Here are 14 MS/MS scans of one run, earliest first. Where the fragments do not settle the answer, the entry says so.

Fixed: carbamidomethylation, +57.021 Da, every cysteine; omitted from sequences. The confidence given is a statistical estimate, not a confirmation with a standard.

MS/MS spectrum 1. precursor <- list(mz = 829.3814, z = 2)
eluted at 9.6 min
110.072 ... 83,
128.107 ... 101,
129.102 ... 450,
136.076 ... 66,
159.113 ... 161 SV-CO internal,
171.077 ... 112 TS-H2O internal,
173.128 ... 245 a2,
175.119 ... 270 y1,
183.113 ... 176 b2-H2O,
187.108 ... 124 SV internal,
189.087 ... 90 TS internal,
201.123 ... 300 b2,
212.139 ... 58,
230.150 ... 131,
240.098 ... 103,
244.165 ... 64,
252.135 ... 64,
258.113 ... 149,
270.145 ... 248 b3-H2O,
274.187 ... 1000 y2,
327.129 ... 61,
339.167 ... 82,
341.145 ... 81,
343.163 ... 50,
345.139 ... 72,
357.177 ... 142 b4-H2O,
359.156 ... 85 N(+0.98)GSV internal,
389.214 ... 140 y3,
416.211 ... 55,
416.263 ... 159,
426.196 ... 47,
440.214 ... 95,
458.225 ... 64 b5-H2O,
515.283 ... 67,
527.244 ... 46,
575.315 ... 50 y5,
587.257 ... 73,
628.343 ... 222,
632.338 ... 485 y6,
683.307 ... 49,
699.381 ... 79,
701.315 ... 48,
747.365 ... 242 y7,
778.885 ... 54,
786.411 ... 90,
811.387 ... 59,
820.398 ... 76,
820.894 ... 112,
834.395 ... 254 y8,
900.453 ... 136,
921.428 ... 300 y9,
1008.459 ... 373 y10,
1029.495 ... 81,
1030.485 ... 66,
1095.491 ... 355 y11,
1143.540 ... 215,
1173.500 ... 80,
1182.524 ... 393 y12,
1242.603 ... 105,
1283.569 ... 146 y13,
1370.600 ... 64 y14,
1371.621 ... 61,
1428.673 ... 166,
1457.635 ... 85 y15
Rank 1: VTSSTSSSSSN(+0.98)GSVDVR
Match probability: 99%
From protein: Carboxypeptidase Y-deficient protein 8 (PEP8, P40335)
Protein's organism: Saccharomyces cerevisiae
Precursor neutral mass: 1656.748 Da

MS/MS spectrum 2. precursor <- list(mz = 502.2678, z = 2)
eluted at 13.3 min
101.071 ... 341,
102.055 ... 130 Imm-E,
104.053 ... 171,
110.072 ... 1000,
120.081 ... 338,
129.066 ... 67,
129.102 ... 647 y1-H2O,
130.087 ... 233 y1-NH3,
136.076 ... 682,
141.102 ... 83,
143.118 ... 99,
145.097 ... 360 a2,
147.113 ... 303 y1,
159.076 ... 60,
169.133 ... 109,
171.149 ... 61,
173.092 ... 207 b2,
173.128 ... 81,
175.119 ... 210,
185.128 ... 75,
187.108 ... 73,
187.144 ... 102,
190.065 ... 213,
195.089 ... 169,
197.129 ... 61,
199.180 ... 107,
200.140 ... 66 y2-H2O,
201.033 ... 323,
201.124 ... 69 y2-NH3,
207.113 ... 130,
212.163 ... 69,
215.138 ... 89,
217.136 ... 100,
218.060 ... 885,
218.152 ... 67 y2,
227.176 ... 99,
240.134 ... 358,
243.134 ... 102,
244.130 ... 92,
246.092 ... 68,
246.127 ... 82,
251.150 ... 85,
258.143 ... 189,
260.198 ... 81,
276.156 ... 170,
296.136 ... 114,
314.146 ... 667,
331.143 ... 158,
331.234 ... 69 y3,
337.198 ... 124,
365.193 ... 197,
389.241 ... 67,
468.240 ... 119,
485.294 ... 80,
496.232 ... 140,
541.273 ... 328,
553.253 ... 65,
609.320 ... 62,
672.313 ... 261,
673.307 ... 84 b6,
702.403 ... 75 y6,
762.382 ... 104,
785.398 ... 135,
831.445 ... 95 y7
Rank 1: TAEEIELAK
Match probability: 80%
Precursor neutral mass: 1002.521 Da

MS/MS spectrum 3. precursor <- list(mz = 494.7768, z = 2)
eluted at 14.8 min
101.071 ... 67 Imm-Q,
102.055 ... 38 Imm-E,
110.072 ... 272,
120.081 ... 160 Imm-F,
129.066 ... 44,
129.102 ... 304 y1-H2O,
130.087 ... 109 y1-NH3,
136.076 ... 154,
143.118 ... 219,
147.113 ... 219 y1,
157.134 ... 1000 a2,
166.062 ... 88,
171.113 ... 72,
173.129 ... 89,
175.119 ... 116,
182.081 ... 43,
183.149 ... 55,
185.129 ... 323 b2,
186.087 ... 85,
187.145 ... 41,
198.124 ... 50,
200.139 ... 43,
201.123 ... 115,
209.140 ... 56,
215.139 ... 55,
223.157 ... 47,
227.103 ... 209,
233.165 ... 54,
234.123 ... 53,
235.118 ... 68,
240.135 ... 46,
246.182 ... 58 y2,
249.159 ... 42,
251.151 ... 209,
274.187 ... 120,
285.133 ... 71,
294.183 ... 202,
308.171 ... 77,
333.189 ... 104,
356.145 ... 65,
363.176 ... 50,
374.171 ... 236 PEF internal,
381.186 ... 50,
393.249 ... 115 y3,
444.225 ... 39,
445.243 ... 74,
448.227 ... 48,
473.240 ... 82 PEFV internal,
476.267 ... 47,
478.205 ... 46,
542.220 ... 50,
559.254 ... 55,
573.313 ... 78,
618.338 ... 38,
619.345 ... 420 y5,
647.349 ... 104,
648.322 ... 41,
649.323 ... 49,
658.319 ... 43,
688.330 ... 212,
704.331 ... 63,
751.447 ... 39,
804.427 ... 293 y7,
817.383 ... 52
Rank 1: AIGQPEFVK
Match probability: 99%
From protein: C-1-tetrahydrofolate synthase, cytoplasmic (ADE3, P07245)
Protein's organism: Saccharomyces cerevisiae
Precursor neutral mass: 987.539 Da
Peptide ends: one end was not made by the enzyme

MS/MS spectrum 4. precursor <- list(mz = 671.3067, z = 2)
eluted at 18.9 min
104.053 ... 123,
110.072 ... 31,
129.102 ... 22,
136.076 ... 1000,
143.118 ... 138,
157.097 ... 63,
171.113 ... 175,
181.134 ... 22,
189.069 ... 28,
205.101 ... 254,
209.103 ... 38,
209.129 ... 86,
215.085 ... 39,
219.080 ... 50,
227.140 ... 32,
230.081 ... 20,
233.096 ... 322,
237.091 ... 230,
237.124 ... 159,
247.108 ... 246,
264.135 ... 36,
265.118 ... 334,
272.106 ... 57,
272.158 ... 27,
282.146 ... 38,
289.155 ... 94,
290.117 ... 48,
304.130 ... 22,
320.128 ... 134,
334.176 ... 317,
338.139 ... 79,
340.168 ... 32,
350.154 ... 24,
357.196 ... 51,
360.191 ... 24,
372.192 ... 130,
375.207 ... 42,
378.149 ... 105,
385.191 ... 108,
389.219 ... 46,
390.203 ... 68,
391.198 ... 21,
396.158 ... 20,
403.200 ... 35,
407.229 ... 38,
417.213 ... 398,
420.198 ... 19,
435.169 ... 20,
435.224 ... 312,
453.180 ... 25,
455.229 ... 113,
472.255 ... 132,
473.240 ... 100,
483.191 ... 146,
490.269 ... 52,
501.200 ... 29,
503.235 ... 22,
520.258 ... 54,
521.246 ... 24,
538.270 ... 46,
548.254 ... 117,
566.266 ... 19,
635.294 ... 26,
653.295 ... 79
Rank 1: no peptide assigned
Precursor neutral mass: 1340.599 Da

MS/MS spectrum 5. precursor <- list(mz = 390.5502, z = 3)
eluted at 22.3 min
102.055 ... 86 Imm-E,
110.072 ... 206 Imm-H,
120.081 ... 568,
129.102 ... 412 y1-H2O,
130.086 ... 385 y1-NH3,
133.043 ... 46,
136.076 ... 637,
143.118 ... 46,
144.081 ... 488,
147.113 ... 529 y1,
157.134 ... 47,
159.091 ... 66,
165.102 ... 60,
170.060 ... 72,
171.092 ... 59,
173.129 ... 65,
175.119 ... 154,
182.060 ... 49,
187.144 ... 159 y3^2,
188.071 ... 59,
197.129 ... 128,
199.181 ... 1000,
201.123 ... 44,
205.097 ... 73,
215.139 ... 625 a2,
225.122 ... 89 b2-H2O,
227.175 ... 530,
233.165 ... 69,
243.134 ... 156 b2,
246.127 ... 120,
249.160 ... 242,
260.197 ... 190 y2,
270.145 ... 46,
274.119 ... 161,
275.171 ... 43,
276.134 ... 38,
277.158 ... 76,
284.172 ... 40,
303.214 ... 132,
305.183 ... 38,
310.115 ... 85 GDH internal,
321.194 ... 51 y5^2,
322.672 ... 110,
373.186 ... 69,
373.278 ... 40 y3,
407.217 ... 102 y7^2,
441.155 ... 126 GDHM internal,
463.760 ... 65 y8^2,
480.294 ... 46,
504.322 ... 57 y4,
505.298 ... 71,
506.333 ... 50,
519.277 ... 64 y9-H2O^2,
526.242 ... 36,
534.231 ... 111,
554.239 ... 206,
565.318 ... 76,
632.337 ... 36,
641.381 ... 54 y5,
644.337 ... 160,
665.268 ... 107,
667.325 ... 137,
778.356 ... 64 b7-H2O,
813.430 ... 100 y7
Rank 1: IELGDHMIIK selected as M+1
Match probability: 90%
From protein: Oxysterol-binding protein homolog 6 (OSH6, Q02201)
Protein's organism: Saccharomyces cerevisiae
Precursor neutral mass: 1168.629 Da (M+1 peak)

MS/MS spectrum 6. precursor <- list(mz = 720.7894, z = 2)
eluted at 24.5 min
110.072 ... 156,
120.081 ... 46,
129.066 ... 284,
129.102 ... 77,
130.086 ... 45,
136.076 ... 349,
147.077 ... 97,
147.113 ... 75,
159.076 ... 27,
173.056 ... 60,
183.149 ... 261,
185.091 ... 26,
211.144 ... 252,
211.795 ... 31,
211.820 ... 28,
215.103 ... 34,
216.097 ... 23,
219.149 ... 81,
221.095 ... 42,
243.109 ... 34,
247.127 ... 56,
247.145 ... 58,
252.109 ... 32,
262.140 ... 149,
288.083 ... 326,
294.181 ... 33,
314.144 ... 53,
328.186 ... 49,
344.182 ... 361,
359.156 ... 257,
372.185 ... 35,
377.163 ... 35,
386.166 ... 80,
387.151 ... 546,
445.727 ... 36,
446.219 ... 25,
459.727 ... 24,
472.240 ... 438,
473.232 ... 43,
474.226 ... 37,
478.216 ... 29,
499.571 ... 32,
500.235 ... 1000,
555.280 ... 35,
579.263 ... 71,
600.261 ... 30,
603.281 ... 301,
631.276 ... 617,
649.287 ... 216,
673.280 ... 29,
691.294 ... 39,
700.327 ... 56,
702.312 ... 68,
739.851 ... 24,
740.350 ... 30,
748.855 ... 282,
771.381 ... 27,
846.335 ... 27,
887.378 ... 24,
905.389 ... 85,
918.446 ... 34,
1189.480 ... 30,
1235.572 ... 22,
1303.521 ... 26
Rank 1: unassigned
Precursor neutral mass: 1439.564 Da

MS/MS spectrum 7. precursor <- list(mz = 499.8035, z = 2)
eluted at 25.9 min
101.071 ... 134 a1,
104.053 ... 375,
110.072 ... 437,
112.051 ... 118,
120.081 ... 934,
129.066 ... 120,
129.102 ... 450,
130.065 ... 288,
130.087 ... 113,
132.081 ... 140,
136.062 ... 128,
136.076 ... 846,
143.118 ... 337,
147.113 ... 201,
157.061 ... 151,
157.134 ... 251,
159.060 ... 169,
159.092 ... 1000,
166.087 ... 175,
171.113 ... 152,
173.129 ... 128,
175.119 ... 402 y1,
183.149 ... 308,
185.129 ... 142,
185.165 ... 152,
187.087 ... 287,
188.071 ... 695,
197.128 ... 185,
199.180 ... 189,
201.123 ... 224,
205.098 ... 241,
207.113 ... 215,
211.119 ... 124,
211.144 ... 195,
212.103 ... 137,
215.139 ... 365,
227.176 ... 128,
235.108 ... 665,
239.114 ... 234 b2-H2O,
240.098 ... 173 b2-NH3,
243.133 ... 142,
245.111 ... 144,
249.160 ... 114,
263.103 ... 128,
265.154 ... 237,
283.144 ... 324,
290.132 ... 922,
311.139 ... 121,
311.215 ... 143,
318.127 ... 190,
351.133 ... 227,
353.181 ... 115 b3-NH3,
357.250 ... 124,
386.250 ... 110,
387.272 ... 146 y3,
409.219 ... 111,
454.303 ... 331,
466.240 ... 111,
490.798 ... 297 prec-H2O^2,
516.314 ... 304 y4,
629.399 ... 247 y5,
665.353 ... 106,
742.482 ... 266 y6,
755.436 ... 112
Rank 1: QQLIEVLR
Match probability: 90%
From protein: Acetyl-CoA carboxylase (ACC1, Q00955)
Protein's organism: Saccharomyces cerevisiae
Precursor neutral mass: 997.592 Da
Peptide ends: one end was not made by the enzyme

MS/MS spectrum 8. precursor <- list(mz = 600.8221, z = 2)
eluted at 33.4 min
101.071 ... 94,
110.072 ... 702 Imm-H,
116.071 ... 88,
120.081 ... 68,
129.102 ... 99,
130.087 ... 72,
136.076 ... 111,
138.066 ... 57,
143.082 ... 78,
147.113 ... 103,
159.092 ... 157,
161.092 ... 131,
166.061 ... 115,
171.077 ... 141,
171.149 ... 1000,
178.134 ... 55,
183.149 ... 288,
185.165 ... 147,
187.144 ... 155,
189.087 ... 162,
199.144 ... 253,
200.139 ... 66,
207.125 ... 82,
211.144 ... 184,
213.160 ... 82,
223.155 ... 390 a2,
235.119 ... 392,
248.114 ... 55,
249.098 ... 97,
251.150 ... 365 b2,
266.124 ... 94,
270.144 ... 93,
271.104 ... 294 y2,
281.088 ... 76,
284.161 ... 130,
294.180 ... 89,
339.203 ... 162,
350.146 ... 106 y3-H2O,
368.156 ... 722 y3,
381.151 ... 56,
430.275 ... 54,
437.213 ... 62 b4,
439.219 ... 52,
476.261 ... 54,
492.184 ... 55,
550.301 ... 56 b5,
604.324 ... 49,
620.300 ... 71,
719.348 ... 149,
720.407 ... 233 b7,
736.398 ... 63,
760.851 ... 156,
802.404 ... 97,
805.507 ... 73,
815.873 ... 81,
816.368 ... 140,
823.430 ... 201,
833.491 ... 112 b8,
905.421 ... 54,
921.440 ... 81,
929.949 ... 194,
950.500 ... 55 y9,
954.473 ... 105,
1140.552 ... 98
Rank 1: HLGELLGIPHD
Match probability: 99%
From protein: GMP synthase [glutamine-hydrolyzing] (GUA1, P38625)
Protein's organism: Saccharomyces cerevisiae
Precursor neutral mass: 1199.630 Da
Peptide ends: one end was not made by the enzyme

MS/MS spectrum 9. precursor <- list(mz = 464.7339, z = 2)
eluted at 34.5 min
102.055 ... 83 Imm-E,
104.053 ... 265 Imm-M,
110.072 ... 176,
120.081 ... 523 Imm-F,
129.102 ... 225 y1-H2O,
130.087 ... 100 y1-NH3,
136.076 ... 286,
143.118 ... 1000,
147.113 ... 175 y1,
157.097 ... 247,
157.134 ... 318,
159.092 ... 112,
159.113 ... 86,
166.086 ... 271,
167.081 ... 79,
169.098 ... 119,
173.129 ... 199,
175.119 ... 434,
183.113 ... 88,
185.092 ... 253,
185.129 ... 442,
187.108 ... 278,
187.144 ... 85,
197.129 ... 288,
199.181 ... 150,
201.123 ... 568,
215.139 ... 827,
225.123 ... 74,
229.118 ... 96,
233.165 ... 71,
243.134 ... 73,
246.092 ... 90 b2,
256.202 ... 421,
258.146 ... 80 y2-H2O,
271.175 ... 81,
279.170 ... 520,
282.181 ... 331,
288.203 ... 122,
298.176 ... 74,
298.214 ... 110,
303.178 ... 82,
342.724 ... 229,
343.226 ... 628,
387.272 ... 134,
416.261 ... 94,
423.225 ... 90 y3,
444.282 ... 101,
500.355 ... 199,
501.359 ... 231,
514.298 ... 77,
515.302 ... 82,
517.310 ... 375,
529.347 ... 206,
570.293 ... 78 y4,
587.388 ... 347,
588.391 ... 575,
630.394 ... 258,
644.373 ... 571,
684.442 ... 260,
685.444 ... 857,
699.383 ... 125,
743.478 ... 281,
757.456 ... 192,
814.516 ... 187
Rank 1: MNLFFEK
Match probability: 55%
Precursor neutral mass: 927.453 Da

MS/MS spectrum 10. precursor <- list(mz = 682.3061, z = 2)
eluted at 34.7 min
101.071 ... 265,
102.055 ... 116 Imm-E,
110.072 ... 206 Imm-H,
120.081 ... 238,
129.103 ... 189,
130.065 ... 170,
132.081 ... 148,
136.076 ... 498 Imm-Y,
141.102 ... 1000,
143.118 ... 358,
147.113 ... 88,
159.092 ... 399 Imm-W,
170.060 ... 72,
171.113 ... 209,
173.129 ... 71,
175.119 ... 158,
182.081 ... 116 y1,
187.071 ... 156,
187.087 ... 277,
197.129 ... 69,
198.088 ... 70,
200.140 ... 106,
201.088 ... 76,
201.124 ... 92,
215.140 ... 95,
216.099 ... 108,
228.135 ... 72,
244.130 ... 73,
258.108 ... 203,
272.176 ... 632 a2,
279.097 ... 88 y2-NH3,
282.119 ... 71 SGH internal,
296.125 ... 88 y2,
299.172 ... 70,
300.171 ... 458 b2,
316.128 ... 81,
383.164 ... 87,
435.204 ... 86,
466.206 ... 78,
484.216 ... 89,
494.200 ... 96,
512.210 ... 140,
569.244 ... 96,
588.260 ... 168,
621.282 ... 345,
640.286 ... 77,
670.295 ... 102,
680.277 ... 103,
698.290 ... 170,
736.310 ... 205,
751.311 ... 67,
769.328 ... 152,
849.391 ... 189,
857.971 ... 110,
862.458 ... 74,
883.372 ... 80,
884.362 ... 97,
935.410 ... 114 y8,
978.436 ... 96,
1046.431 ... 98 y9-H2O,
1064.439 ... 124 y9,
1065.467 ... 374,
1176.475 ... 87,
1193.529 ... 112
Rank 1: LWETSGHWANY
Match probability: 60%
Precursor neutral mass: 1362.598 Da

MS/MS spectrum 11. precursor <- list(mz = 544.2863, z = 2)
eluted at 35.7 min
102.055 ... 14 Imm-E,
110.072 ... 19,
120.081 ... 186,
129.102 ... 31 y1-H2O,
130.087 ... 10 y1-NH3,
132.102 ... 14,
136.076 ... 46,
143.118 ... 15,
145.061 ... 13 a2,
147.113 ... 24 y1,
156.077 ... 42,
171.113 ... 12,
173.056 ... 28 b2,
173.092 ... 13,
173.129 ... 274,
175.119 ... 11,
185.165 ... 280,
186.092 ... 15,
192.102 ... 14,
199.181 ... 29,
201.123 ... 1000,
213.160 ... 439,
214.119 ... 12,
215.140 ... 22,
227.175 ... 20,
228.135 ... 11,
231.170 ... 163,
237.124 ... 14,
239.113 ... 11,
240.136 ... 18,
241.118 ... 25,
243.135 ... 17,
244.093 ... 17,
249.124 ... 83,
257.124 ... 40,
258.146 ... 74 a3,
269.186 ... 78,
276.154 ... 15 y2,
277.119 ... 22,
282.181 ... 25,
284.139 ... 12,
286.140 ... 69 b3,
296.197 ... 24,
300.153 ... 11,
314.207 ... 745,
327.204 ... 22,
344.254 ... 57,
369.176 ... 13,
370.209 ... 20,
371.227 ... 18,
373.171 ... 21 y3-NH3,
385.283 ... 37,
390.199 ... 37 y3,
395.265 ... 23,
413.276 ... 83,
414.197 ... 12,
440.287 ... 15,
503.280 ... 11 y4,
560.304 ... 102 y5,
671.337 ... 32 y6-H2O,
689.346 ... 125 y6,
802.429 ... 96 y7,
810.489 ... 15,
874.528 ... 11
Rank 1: N(+0.98)GLLEGLNEK
Match probability: 90%
From protein: Ubiquitin carboxyl-terminal hydrolase 6 (UBP6, P43593)
Protein's organism: Saccharomyces cerevisiae
Precursor neutral mass: 1086.558 Da

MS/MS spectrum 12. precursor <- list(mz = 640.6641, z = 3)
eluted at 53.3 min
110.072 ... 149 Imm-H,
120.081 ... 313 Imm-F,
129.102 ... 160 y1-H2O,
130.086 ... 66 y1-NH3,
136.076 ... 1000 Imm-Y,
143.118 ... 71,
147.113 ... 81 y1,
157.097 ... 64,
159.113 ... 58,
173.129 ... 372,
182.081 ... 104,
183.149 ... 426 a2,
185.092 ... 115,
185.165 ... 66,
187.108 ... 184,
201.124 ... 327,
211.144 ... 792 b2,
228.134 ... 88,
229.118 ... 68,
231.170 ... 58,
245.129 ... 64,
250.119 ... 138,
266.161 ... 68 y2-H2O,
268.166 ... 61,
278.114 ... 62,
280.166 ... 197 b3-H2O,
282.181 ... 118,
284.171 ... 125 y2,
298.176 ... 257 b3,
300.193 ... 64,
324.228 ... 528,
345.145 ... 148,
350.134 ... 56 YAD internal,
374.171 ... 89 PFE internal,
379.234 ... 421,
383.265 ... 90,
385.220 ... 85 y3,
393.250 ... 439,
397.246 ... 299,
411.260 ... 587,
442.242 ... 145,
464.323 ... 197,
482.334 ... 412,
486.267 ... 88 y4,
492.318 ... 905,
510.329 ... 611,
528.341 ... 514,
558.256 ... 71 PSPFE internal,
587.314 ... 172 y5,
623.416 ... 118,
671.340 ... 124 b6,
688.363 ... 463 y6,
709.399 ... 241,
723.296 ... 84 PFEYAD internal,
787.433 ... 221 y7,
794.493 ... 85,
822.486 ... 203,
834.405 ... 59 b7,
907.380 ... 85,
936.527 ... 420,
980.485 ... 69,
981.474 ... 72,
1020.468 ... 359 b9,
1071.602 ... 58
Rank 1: IPSPFEYADIVTTTTHK
Match probability: 99%
From protein: Serine hydroxymethyltransferase, cytosolic (SHM2, P37291)
Protein's organism: Saccharomyces cerevisiae
Precursor neutral mass: 1918.970 Da
Peptide ends: one end was not made by the enzyme

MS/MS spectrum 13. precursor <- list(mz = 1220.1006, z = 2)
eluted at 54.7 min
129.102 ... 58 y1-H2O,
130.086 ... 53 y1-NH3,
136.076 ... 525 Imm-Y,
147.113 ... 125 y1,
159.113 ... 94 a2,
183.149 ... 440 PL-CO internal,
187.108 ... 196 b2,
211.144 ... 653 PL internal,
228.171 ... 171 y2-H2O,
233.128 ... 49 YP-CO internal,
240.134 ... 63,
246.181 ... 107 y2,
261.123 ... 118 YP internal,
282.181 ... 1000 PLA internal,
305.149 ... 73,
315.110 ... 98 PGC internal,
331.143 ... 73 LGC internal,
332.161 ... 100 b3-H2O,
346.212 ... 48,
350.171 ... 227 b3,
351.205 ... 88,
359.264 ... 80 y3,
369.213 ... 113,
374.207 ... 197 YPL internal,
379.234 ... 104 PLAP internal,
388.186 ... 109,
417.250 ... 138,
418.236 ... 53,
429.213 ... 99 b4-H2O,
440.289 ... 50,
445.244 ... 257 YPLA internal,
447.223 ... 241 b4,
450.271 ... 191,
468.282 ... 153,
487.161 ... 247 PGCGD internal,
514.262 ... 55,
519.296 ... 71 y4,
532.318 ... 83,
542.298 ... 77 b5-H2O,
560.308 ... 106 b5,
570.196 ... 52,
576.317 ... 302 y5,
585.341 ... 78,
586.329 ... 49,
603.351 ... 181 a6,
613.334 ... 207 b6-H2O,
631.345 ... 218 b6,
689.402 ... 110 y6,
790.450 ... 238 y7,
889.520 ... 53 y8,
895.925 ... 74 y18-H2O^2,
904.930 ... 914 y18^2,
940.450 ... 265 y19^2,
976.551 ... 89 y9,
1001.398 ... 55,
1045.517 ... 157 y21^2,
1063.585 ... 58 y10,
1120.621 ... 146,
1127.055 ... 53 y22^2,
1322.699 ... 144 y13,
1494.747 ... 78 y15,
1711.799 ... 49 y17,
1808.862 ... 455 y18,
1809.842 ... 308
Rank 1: SVYPLAPGCGDTTGSSVTLGCLVK
Match probability: 99%
Precursor neutral mass: 2438.187 Da
Peptide ends: one end was not made by the enzyme

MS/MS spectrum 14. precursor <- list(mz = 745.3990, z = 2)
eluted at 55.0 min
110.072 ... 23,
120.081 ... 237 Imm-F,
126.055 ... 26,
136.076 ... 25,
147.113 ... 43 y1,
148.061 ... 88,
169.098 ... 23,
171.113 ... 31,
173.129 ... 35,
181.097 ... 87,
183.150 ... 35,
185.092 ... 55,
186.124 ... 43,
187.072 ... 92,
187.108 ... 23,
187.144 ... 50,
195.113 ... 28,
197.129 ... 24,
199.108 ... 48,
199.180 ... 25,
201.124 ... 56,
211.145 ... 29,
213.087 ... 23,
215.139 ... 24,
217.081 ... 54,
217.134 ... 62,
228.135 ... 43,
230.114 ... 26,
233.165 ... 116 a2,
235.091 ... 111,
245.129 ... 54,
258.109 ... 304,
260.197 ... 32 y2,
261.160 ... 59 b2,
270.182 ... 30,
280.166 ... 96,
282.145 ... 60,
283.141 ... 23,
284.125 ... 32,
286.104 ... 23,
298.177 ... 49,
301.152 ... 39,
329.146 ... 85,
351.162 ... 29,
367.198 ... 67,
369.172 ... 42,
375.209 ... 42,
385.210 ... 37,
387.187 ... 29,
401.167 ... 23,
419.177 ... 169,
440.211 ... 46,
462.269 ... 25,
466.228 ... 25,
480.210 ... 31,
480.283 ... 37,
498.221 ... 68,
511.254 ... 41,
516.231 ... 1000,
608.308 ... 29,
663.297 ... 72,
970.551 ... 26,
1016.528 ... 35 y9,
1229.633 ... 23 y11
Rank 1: FLNVDDQGLIDLK
Match probability: 60%
Precursor neutral mass: 1488.783 Da

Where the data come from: Derived from Saccharomyces cerevisiae. The sample: material: affinity-purified protein complexes from cell lysate; medium: YPD rich medium; time: grown to OD600 1.0; extract: anti-FLAG or IgG bead affinity purification, on-bead trypsin digest. Proteins were cut into peptides with trypsin. Fragmentation was carried out by HCD, with Q Exactive HF as the instrument.